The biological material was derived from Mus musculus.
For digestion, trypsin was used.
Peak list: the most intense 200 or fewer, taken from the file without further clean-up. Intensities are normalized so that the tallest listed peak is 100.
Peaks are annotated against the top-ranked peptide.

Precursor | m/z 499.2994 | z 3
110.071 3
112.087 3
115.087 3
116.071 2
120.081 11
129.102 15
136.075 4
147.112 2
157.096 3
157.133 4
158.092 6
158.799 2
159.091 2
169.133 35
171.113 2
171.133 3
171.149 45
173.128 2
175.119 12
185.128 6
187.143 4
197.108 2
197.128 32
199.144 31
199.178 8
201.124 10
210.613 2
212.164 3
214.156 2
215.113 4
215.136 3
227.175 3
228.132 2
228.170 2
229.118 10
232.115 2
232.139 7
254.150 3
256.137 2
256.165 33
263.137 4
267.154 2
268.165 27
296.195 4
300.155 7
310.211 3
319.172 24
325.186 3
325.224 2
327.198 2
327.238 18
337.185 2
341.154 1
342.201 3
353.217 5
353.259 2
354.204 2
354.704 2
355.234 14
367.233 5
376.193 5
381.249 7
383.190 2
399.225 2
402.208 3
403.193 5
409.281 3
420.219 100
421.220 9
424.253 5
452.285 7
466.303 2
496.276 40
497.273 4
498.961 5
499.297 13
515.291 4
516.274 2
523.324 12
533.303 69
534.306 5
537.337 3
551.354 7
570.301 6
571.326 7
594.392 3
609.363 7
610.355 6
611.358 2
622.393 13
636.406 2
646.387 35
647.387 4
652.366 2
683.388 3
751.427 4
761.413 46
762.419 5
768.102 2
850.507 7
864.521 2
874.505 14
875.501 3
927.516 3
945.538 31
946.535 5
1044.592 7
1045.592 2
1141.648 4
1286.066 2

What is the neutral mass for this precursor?
1494.876 Da = 3 × (m/z − 1.00728).

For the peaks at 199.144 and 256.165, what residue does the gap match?
The observed gap, 57.021, agrees with the residue mass of glycine (G), 57.021.

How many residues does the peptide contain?
A total of 15 residues.

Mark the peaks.
ion	m/z
Imm-R-NH3	112.087
internal VG-CO	129.102
internal VG	157.096
internal AL-CO	157.133
y1-NH3	158.092
internal VP-CO	169.133
internal VA	171.113
a2	171.149
y1	175.119
internal AL	185.128
internal IT-CO	187.143
internal VP	197.128
b2	199.144
internal LI-CO	199.178
internal LD-CO	201.124
y4++	210.613
y2-NH3	215.113
internal IT	215.136
internal LI	227.175
a3	228.170
internal LD	229.118
y2	232.139
internal GVP	254.150
b3	256.165
y5++	267.154
internal PVA	268.165
internal VPV	296.195
internal ALD	300.155
y3	319.172
a4	327.238
internal LDL	342.201
internal VGVP	353.217
b4	355.234
internal VPVA	367.233
internal PVAL	381.249
internal VALD	399.225
y4-H2O	402.208
y4-NH3	403.193
y4	420.219
y4 isotope	421.220
b5	452.285
internal PVALD	496.276
prec+++	499.297
y5-H2O	515.291
y5-NH3	516.274
y5	533.303
y5 isotope	534.306
b6	551.354
y11++	571.326
a7	594.392
internal PVALDL	609.363
b7	622.393
y6	646.387
y6 isotope	647.387
y7	761.413
y7 isotope	762.419
b9	850.507
y8	874.505
y8 isotope	875.501
y9-H2O	927.516
y9	945.538
y9 isotope	946.535
y10	1044.592
y10 isotope	1045.592
y11	1141.648

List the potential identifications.
VVGVPVALDLITSGR
Assignment confidence: firm
Other candidates: none

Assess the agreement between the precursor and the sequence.
Using the theoretical m/z of 499.2996, one obtains an error of -0.4 ppm.

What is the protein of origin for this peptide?
Peroxisomal bifunctional enzyme (Ehhadh, Q9DBM2), residues 140 to 154.

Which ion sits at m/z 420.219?
The identity of the m/z 420.219 peak is y4: the last 4 residues (TSGR), charge 1+.